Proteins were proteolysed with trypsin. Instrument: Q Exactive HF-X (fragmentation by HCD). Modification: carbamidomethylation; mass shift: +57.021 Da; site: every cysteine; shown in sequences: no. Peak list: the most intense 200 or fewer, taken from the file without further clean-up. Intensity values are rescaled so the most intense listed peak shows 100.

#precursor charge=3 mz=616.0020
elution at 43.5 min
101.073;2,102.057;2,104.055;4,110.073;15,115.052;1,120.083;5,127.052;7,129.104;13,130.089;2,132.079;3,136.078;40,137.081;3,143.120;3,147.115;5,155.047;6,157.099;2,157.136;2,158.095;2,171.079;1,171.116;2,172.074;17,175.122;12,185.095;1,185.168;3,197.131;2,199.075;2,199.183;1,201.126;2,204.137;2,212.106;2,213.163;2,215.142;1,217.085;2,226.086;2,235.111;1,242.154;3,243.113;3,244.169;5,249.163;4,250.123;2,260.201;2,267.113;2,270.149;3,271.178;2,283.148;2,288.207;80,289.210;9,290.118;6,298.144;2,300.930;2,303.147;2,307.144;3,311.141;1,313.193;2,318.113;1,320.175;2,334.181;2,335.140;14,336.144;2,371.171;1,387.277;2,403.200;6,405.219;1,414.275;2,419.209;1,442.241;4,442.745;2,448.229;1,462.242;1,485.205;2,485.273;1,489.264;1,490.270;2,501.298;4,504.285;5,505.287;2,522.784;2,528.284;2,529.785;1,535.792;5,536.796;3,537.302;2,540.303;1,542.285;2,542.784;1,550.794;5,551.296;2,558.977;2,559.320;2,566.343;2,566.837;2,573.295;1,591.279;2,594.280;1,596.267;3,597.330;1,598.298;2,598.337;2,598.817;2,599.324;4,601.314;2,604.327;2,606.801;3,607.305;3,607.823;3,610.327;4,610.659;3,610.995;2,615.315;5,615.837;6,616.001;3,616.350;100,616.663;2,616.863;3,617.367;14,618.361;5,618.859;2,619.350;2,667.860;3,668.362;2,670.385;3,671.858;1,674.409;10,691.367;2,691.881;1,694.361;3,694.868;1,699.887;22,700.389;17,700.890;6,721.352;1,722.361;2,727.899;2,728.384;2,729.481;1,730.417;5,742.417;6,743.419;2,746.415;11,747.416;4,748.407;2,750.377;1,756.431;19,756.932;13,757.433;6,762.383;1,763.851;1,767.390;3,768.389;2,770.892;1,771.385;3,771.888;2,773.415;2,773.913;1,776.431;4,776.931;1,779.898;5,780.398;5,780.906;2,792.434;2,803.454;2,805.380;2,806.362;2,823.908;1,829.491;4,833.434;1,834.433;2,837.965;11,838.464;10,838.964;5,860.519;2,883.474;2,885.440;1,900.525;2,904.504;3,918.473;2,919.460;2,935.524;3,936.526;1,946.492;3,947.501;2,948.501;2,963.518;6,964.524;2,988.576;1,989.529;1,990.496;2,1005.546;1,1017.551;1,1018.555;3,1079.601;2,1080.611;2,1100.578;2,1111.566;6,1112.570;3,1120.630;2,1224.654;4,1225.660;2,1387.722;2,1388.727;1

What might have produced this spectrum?
GNYIYRPVHELTDIR (prob. 99%)

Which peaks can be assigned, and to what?
175.122 -> y1; 288.207 -> y2; 504.285 -> y4; 746.415 -> y6; 883.474 -> y7; 442.241 -> y7++; 1079.601 -> y9; 540.303 -> y9++; 618.361 -> y10++; 699.887 -> y11++; 756.431 -> y12++; 837.965 -> y13++; 558.977 -> y13+++; 172.074 -> b2; 335.140 -> b3; 448.229 -> b4; 767.390 -> b6; 963.518 -> b8; 1100.578 -> b9; 550.794 -> b9++; 671.858 -> b11++; 779.898 -> b13++; 158.095 -> y1-NH3; 271.178 -> y2-NH3; 155.047 -> b2-NH3; 318.113 -> b3-NH3; 946.492 -> b8-NH3; 542.285 -> b9-NH3++; 606.801 -> b10-NH3++; 770.892 -> b13-H2O++; 771.385 -> b13-NH3++; 307.144 -> a3; 935.524 -> a8; 610.327 -> parent-NH3+++; 616.001 -> parent+++; 197.131 -> internal-PV; 199.075 -> internal-TD-H2O; 215.142 -> internal-LT; 217.085 -> internal-TD; 267.113 -> internal-HE; 320.175 -> internal-YR; 102.057 -> immonium E; 110.073 -> immonium H; 136.078 -> immonium Y; 137.081 -> immonium Y isotope; 289.210 -> y2 isotope; 336.144 -> b3 isotope; 442.745 -> y7++ isotope; 505.287 -> y4 isotope; 542.784 -> b9-NH3++ isotope; 551.296 -> b9++ isotope; 607.305 -> b10-NH3++ isotope; 610.659 -> parent-NH3+++ isotope; 610.995 -> parent-NH3+++ 2nd isotope; 618.859 -> y10++ isotope; 700.389 -> y11++ isotope; 700.890 -> y11++ 2nd isotope; 747.416 -> y6 isotope; 756.932 -> y12++ isotope; 757.433 -> y12++ 2nd isotope; 768.389 -> b6 isotope; 771.888 -> b13-NH3++ isotope; 780.398 -> b13++ isotope; 780.906 -> b13++ 2nd isotope; 838.464 -> y13++ isotope; 838.964 -> y13++ 2nd isotope; 936.526 -> a8 isotope; 947.501 -> b8-NH3 isotope; 948.501 -> b8-NH3 2nd isotope; 964.524 -> b8 isotope; 1080.611 -> y9 isotope